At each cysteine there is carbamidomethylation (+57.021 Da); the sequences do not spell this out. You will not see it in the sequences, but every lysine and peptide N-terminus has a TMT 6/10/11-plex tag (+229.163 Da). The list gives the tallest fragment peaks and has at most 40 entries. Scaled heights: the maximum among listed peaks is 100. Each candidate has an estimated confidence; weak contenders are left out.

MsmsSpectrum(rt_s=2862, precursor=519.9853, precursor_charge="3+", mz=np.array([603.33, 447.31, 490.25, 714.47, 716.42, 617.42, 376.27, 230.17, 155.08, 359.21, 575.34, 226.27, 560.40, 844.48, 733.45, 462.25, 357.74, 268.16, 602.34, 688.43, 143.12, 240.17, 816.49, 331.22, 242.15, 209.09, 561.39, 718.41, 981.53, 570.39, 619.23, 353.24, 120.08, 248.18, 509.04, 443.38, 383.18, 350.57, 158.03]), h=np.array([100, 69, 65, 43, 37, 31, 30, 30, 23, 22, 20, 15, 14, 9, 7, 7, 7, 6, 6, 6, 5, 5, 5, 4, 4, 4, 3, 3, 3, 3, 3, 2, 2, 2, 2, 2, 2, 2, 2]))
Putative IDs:
1) EMIIQPGIAK, probability 0.99
Elemental formula: C65[13C]8H126N14[15N]2O18S
Theoretical neutral mass: 1556.9366 Da
Precursor mass error: -1.6 ppm
Explained intensity: 88%
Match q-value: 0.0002
Species: Homo sapiens
Precursor neutral mass: 1556.934 Da
Residues whose order the peaks leave open: none
What each peak is: 603.33 b3; 447.31 y2; 490.25 b2; 714.47 y5; 716.42 b4; 617.42 y4; 376.27 y1; 230.17 tag ion; 155.08 int PG; 359.21 b1; 575.34 a3; 560.40 y3; 844.48 b5; 462.25 a2; 357.74 y5(2+); 268.16 int PGI; 688.43 a4; 816.49 a5; 331.22 a1; 242.15 int IQ

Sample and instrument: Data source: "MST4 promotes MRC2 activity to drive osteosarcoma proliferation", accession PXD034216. Sample: Homo sapiens. The proteins underwent trypsin digestion. Which instrument and fragmentation? Orbitrap Fusion and HCD.